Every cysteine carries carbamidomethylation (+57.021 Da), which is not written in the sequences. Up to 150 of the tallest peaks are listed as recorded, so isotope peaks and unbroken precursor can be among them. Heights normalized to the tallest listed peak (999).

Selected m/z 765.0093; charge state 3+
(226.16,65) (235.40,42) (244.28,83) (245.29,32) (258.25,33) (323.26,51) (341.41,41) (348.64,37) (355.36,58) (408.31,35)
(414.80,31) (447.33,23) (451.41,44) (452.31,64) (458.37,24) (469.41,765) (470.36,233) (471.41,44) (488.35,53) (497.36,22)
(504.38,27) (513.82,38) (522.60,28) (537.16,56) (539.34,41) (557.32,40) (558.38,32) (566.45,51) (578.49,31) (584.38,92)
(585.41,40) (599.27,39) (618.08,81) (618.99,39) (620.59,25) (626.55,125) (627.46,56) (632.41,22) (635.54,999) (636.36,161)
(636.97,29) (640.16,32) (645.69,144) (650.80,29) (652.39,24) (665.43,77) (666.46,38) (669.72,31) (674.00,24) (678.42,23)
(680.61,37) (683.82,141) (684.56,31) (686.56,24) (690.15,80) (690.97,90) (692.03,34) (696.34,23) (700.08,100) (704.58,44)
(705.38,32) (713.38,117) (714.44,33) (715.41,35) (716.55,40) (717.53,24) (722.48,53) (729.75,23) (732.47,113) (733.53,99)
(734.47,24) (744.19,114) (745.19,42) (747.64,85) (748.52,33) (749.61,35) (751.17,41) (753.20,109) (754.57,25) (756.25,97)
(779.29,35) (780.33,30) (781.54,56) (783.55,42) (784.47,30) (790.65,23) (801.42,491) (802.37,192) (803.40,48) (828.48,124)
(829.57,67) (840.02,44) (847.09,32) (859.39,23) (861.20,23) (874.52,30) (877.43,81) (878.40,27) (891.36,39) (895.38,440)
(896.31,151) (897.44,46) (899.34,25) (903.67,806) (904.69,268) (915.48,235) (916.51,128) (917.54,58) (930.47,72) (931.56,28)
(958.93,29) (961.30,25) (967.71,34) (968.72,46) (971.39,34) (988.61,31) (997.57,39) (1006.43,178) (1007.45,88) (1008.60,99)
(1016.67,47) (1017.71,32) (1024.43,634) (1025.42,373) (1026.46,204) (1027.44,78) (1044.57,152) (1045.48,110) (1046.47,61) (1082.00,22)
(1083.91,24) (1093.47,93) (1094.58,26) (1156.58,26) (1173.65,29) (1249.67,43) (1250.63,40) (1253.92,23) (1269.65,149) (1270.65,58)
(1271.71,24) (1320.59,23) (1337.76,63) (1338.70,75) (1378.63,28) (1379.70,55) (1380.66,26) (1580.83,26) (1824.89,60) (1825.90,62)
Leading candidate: [+42.0106]-SDDKPFYEPQESDEDPKPK
Assignment confidence: 99%
PTMs: acetylation on the N-terminus
Formula: C100H145N23O39
Error: -0.4 ppm
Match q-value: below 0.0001
Stretches of unproven order: S1-D2, P5-F6, P9-Q10, P16-K17, P18-K19
Annotated peaks: 635.54 = y11^2, 903.67 = y15^2, 469.41 = y4, 1024.43 = b8, 895.38 = b7, 1025.42 = b8 M+1, 915.48 = y8, 470.36 = y4 M+1, 1006.43 = b8-H2O, 1044.57 = y9, 896.31 = b7 M+1, 1269.65 = y11, 645.69 = y16^3, 683.82 = y17^3, 916.51 = y8 M+1, 626.55 = y11-H2O^2, 828.48 = y7, 713.38 = y6, 732.47 = b6, 1045.48 = y9 M+1, 700.08 = y12^2, 584.38 = y5, 690.97 = y12-H2O^2, 244.28 = y2, 877.43 = b7-H2O, 690.15 = b11^2, 829.57 = y7 M+1, 452.31 = y4-NH3, 1825.90 = b15 M+1, 1824.89 = b15, 1270.65 = y11 M+1, 781.54 = y13^2, 488.35 = b4, 1249.67 = b10, 1250.63 = b10 M+1, 1378.63 = b11, 1580.83 = b13

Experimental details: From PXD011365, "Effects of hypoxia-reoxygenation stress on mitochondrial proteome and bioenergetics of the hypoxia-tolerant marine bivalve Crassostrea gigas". Sample: Magallana gigas. The sample: material: gill mitochondria; extract: phosphoprotein-enriched mitochondrial proteins. The digesting enzyme was trypsin. MS2 fragmentation method: CID. Fragment m/z values are accurate only to about 0.5.